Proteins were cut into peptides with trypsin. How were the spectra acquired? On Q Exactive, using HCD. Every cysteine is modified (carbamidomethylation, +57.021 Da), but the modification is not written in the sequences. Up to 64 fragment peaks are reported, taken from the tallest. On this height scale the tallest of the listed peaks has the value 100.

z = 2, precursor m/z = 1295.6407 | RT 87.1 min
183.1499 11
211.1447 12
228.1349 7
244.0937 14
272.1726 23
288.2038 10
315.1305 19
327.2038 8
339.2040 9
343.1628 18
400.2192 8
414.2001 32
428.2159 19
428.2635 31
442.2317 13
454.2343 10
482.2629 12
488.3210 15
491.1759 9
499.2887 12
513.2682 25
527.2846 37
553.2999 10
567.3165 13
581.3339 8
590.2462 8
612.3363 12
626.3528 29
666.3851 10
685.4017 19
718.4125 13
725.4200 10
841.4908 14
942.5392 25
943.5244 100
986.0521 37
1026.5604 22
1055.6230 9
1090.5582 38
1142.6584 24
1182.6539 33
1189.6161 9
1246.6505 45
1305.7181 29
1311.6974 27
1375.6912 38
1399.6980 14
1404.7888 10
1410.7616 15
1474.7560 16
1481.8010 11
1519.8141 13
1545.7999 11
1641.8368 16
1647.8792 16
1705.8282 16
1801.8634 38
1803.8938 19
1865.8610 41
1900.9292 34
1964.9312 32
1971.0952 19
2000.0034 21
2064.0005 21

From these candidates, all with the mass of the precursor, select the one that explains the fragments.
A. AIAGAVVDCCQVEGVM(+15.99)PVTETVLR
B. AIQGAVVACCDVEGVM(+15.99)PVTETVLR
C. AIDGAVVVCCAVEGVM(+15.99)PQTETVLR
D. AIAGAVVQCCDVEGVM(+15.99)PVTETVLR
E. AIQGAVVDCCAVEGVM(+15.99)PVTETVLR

Option C, AIDGAVVVCCAVEGVM(+15.99)PQTETVLR. b and y ions matched in the spectrum: 3 for A, 3 for B, 17 for C, 3 for D and 3 for E.

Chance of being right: 0.99
Labelled peaks:
- 228.1349: int. GAV
- 244.0937: int. DGA
- 288.2038: y2
- 327.2038: int. GAVV
- 343.1628: int. DGAV
- 400.2192: a5
- 428.2159: b5
- 488.3210: y4
- 491.1759: int. VCCA
- 499.2887: a6
- 527.2846: b6
- 626.3528: b7
- 718.4125: y6
- 725.4200: b8
- 943.5244: y8
- 1026.5604: y9-CH4SO
- 1090.5582: y9
- 1182.6539: y11-CH4SO
- 1246.6505: y11
- 1311.6974: y12-CH4SO
- 1375.6912: y12
- 1410.7616: y13-CH4SO
- 1474.7560: y13
- 1481.8010: y14-CH4SO
- 1545.7999: y14
- 1641.8368: y15-CH4SO
- 1705.8282: y15
- 1801.8634: y16-CH4SO
- 1865.8610: y16
- 1900.9292: y17-CH4SO
- 1964.9312: y17
- 2000.0034: y18-CH4SO
- 2064.0005: y18